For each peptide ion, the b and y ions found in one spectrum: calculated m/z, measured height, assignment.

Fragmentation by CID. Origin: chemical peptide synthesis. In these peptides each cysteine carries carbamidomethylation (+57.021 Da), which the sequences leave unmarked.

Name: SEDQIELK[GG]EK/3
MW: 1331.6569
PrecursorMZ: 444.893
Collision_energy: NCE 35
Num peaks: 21
147.113 3 y1
217.082 18 b2
259.650 3 y3^2
276.155 16 y2
316.192 14 y4^2
332.109 8 b3
380.714 7 y5^2
437.256 9 y6^2
460.167 20 b4
501.285 9 y7^2
518.293 43 y3
529.262 7 b8^2
558.798 100 y8^2
573.251 28 b5
593.783 3 b9^2
623.320 4 y9^2
631.377 51 y4
702.294 24 b6
760.420 17 y5
815.378 2 b7
873.504 3 y6

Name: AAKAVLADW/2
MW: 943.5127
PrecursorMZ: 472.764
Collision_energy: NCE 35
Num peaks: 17
143.081 2 b2
205.097 53 y1
271.176 4 b3
277.687 44 b6^2
320.124 88 y2
342.214 9 b4
370.719 8 b8^2
391.161 49 y3
437.245 1 y8^2
441.282 80 b5
504.245 73 y4
554.366 65 b6
603.314 11 y5
625.403 90 b7
674.351 12 y6
740.430 100 b8
802.446 15 y7

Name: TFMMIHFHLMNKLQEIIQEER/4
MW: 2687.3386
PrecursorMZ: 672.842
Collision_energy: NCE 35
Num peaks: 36
249.123 3 b2
304.162 2 y2
380.164 1 b3
523.241 2 b8^2
561.263 3 y4
579.783 2 b9^2
591.631 1 b14^3
594.317 3 y14^3
624.288 2 b5
634.646 3 b15^3
643.359 4 y10^2
645.303 4 b10^2
689.026 4 y16^3
700.381 2 y11^2
702.325 1 b11^2
726.721 10 y17^3
752.721 1 b18^3
761.347 1 b6
766.372 5 b12^2
770.401 19 y18^3
787.431 3 y6
795.735 2 b19^3
814.081 100 y19^3
822.443 5 y13^2
822.914 4 b13^2
838.750 1 b20^3
863.104 3 y20^3
886.943 4 b14^2
890.972 2 y14^2
908.416 2 b7
916.473 3 y7
951.465 2 b15^2
964.507 2 y15^2
1008.007 1 b16^2
1033.036 1 y16^2
1044.532 2 y8

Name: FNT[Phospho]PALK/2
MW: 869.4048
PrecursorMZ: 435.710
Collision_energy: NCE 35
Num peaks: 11
147.113 15 y1
260.197 12 y2
262.119 50 b2
331.234 6 y3
362.175 6 y6^2
428.287 100 y4
443.133 18 b3
609.301 52 y5
611.223 8 b5
723.344 36 y6
724.307 14 b6

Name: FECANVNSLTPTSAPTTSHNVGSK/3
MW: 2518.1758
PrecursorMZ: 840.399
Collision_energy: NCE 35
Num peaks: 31
277.118 3 b2
437.149 6 b3
504.278 1 y5
508.186 4 b4
514.262 10 y10^2
549.781 2 y11^2
593.297 2 y12^2
622.229 4 b5
641.337 2 y6
692.347 44 y14^2
721.297 16 b6
728.369 3 y7
742.871 54 y15^2
799.413 14 y16^2
829.416 14 y8
899.950 100 y18^2
922.372 3 b8
949.484 31 y19^2
1006.506 40 y20^2
1027.517 24 y10
1035.456 4 b9
1042.024 32 y21^2
1098.554 3 y11
1115.016 3 b21^2
1122.040 39 y22^2
1136.504 7 b10
1185.586 2 y12
1187.042 1 b23^2
1383.686 6 y14
1484.734 1 y15
1492.674 1 b14

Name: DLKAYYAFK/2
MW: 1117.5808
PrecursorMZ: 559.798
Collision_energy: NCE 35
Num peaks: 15
229.118 2 b2
294.181 5 y2
357.213 2 b3
365.218 3 y3
428.250 9 b4
445.742 57 y7^2
502.284 100 y8^2
528.282 6 y4
591.314 2 b5
691.345 22 y5
754.377 2 b6
762.382 70 y6
825.414 5 b7
890.477 16 y7
972.483 6 b8

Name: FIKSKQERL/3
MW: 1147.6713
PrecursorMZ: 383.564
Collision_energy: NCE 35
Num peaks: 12
261.160 5 b2
273.156 4 y4^2
288.203 2 y2
302.694 5 b5^2
366.724 3 b6^2
417.246 8 y3
444.767 100 y7^2
476.287 1 b4
501.309 23 y8^2
545.304 10 y4
604.382 4 b5
760.431 4 y6

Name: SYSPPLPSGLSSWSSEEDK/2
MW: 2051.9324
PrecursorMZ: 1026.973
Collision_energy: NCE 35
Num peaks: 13
645.324 6 b6
694.289 2 y6
858.410 100 y16^2
880.368 1 y7
901.926 29 y17^2
967.400 2 y8
999.515 2 b10
1054.432 3 y9
1224.538 1 y11
1359.658 1 b13
1408.623 24 y13
1618.760 2 y15
1715.812 1 y16

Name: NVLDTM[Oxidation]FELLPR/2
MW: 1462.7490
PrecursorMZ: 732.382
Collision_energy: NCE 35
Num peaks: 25
214.119 4 b2
272.172 69 y2
327.203 5 b3
385.256 38 y3
387.729 1 y6^2
442.230 5 b4
461.247 1 y7^2
498.340 22 y4
511.771 4 y8^2
543.277 5 b5
569.284 3 y9^2
625.826 28 y10^2
627.382 10 y5
675.360 8 y11^2
690.313 9 b6
774.451 11 y6
837.381 6 b7
921.486 6 y7
966.424 10 b8
1022.534 11 y8
1079.508 39 b9
1137.561 30 y9
1192.592 100 b10
1250.645 27 y10
1289.645 2 b11

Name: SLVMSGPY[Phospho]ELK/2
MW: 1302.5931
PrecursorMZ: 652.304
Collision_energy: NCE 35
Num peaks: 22
201.123 14 b2
260.197 4 y2
300.192 41 b3
365.165 2 y5^2
389.239 5 y3
431.232 16 b4
437.191 3 y7^2
502.712 30 y8^2
518.264 27 b5
552.246 98 y9^2
575.286 11 b6
608.788 5 y10^2
632.269 9 y4
672.339 1 b7
729.322 25 y5
786.343 95 y6
873.375 100 y7
915.368 1 b8
1004.416 93 y8
1044.411 10 b9
1103.484 21 y9
1157.495 12 b10

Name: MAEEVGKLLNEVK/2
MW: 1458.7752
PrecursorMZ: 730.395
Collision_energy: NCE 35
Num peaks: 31
246.181 11 y2
332.127 9 b3
358.221 6 y6^2
375.224 3 y3
450.779 3 y8^2
461.170 20 b4
486.265 2 b9^2
489.267 18 y4
500.314 5 y9^2
543.287 4 b10^2
560.238 13 b5
564.835 16 y10^2
602.351 23 y5
607.808 10 b11^2
617.260 4 b6
629.356 35 y11^2
657.342 2 b12^2
664.875 25 y12^2
715.435 31 y6
745.355 3 b7
843.530 14 y7
858.439 14 b8
900.551 100 y8
971.523 17 b9
999.620 39 y9
1085.566 5 b10
1128.662 10 y10
1214.609 22 b11
1257.705 5 y11
1313.677 11 b12
1328.742 1 y12

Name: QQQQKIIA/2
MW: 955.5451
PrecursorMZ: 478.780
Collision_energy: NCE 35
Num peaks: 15
203.139 14 y2
257.124 3 b2
316.223 2 y3
350.721 2 y6^2
377.714 33 b6^2
385.183 1 b3
414.751 1 y7^2
434.256 100 b7^2
444.318 4 y4
513.242 3 b4
572.377 3 y5
641.337 3 b5
700.435 4 y6
754.421 26 b6
828.494 2 y7

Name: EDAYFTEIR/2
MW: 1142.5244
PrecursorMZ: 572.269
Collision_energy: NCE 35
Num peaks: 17
175.119 5 y1
245.077 4 b2
288.203 17 y2
316.114 7 b3
414.716 10 y6^2
417.246 26 y3
450.235 3 y7^2
479.177 9 b4
507.748 1 y8^2
518.293 78 y4
626.246 6 b5
665.362 100 y5
727.293 3 b6
828.425 15 y6
856.336 2 b7
899.462 9 y7
969.420 1 b8